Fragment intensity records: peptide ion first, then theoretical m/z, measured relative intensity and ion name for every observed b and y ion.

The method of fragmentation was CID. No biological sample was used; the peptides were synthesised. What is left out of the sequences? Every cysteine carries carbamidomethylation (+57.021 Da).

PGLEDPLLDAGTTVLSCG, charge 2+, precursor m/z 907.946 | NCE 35
(323.102 170)(y3) (397.208 80)(b4) (436.186 290)(y4) (512.235 170)(b5) (535.254 140)(y5)
(609.288 30)(b6) (636.302 200)(y6) (722.372 250)(b7) (737.350 210)(y7) (794.371 490)(y8)
(835.456 1000)(b8) (865.408 450)(y9) (950.483 490)(b9) (980.435 760)(y10) (1021.520 570)(b10)
(1078.542 170)(b11) (1093.519 150)(y11) (1179.589 240)(b12) (1280.637 210)(b13) (1303.656 150)(y13)
(1379.705 550)(b14) (1418.683 80)(y14) (1492.789 400)(b15) (1547.726 50)(y15) (1579.821 180)(b16)

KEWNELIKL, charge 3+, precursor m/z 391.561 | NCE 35
(132.102 150)(y1) (187.144 17)(y3^2) (243.686 67)(y4^2) (258.145 33)(b2) (260.197 117)(y2)
(279.637 50)(b4^2) (344.158 350)(b5^2) (365.229 33)(y6^2) (373.281 1000)(y3) (400.701 233)(b6^2)
(444.224 33)(b3) (457.243 50)(b7^2) (486.365 367)(y4) (521.290 200)(b8^2) (522.790 33)(y8^2)
(558.267 133)(b4) (615.408 33)(y5) (687.310 183)(b5)

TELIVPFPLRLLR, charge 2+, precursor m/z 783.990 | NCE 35
(231.098 70)(b2) (344.182 190)(b3) (384.266 10)(y6^2) (401.287 20)(y3) (457.266 80)(b4)
(506.327 210)(y8^2) (556.334 140)(b5) (557.388 20)(y4) (612.403 50)(y10^2) (640.392 50)(b11^2)
(668.945 1000)(y11^2) (670.472 30)(y5) (733.466 20)(y12^2) (767.525 50)(y6) (897.508 30)(b8)
(914.593 10)(y7) (1011.646 410)(y8) (1110.715 80)(y9) (1166.693 20)(b10) (1223.799 20)(y10)
(1279.777 20)(b11) (1392.861 210)(b12)

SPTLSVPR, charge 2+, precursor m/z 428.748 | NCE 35
(175.119 23)(y1) (185.092 151)(b2) (272.172 174)(y2) (286.140 70)(b3) (336.706 151)(y6^2)
(371.240 256)(y3) (385.232 244)(y7^2) (399.224 163)(b4) (458.272 1000)(y4) (486.256 70)(b5)
(571.356 291)(y5) (585.324 23)(b6) (672.404 314)(y6) (682.377 12)(b7) (769.457 12)(y7)

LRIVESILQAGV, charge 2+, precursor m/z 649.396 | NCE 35
(246.145 160)(y3) (270.192 40)(b2) (374.203 260)(y4) (383.277 30)(b3) (406.255 20)(b7^2)
(462.797 130)(b8^2) (482.345 230)(b4) (487.287 380)(y5) (526.827 310)(b9^2) (562.345 1000)(b10^2)
(590.856 790)(b11^2) (592.854 110)(y11^2) (600.372 110)(y6) (611.388 290)(b5) (687.404 110)(y7)
(698.420 100)(b6) (811.504 790)(b7) (816.446 140)(y8) (915.515 50)(y9) (924.588 830)(b8)
(1028.599 30)(y10) (1052.646 920)(b9) (1123.683 130)(b10) (1180.705 40)(b11) (1184.700 20)(y11)

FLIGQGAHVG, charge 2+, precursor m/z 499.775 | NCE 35
(261.160 640)(b2) (284.646 10)(y6^2) (312.167 70)(y3) (313.156 30)(y7^2) (369.698 240)(y8^2)
(374.244 150)(b3) (383.204 60)(y4) (412.724 30)(b8^2) (426.240 40)(y9^2) (431.265 50)(b4)
(440.225 160)(y5) (462.259 140)(b9^2) (559.324 40)(b5) (568.284 50)(y6) (625.305 560)(y7)
(687.382 30)(b7) (738.389 1000)(y8) (824.441 20)(b8)

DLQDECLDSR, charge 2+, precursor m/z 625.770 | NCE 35
(229.118 90)(b2) (262.151 240)(y2) (357.177 130)(b3) (377.178 280)(y3) (472.204 110)(b4)
(490.262 180)(y4) (511.714 1000)(y8^2) (568.256 190)(y9^2) (601.246 220)(b5) (650.293 420)(y5)
(761.277 140)(b6) (779.335 230)(y6) (874.361 170)(b7) (894.362 880)(y7) (989.388 230)(b8)
(1022.421 280)(y8) (1076.420 40)(b9)

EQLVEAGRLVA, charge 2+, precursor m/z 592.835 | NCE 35
(189.123 30)(y2) (258.108 20)(b2) (302.207 20)(y3) (371.193 30)(b3) (442.235 60)(b8^2)
(458.309 30)(y4) (464.285 20)(y9^2) (470.261 70)(b4) (498.777 370)(b9^2) (515.330 160)(y5)
(528.314 30)(y10^2) (548.311 1000)(b10^2) (586.367 100)(y6) (670.341 40)(b6) (715.410 230)(y7)
(727.362 20)(b7) (814.478 120)(y8) (883.463 30)(b8) (927.562 70)(y9) (996.547 140)(b9)